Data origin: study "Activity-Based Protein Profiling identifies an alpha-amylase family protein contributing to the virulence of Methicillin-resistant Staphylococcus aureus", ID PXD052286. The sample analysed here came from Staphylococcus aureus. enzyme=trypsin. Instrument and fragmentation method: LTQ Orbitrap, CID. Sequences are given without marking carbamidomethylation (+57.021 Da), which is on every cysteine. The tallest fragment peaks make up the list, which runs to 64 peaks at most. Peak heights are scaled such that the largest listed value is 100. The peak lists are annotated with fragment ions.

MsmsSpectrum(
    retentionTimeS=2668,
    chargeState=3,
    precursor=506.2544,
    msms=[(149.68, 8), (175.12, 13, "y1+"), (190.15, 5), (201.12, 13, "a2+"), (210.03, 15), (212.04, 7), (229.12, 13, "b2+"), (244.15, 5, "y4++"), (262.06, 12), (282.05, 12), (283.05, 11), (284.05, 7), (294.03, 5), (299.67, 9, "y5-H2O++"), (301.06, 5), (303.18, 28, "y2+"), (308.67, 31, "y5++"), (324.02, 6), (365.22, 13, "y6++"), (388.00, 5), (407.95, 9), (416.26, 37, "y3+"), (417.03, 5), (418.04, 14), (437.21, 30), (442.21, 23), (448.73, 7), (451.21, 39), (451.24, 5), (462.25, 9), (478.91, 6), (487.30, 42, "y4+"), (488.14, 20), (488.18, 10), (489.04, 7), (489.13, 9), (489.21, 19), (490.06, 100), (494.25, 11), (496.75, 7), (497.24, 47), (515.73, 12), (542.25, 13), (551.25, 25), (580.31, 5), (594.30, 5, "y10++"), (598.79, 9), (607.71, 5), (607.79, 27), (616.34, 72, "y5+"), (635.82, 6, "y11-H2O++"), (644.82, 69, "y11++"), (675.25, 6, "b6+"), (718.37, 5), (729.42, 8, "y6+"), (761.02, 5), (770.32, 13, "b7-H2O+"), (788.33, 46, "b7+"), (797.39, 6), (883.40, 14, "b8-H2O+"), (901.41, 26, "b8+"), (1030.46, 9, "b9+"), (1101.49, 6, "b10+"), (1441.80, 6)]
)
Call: DLTDDDLIEAIQR
ID confidence: 99%
Mods: none
Elemental formula: C63H105N17O26
Precursor error: -0.2 ppm
Bonds covered: 9 of 12
Protein: UPF0637 protein ACR79_03995 (ACR79_03995, A0A0D6GKV9)